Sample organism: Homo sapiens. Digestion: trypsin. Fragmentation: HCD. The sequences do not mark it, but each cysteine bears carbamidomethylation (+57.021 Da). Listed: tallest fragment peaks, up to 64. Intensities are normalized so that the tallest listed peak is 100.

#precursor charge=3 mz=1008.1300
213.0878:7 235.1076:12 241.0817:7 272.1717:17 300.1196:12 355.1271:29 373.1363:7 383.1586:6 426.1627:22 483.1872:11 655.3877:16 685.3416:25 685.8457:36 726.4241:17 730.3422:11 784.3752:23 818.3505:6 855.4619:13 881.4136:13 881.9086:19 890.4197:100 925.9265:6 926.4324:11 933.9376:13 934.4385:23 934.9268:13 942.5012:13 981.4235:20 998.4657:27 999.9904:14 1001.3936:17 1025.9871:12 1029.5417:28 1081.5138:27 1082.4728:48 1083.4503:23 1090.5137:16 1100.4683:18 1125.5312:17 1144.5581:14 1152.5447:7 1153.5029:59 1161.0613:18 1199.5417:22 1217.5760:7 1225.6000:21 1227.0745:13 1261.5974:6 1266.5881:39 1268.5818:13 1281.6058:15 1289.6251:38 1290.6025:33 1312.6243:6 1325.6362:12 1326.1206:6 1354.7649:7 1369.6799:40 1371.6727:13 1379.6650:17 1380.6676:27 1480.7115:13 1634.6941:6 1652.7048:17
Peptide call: EENAGAEAAQSLSHEQPQDSSEAGAAALPR picked at isotope +1, 90%
Modified residues: none
Share of listed intensity explained: 45%
Bonds covered: 15 of 29
Source protein: Protein TASOR (TASOR, Q9UK61)
Position in protein: 58-87
Neutral mass: 3021.368 Da (M+1 peak)
Order taken from the database: E1-N3, G5-A6, A9-Q10, S11-L12, S13-Q16, P17-Q18, G24-L28, P29-R30
Peak identities:
241.0817  b2-H2O
272.1717  y2
355.1271  b3-H2O
373.1363  b3
426.1627  b4-H2O
483.1872  b5-H2O
655.3877  y7
685.3416  y14^2
685.8457  y14^2 13C
726.4241  y8
818.3505  b16-NH3^2
855.4619  y9
925.9265  y18^2
926.4324  y18^2 13C
942.5012  y10
1025.9871  y20^2
1029.5417  y11
1081.5138  y21-NH3^2
1125.5312  y22^2
1144.5581  y12
1152.5447  y23-NH3^2
1153.5029  b12-H2O
1161.0613  y23^2
1225.6000  y24^2
1289.6251  y26^2
1369.6799  y14
1480.7115  y15-NH3
1634.6941  b16-H2O
1652.7048  b16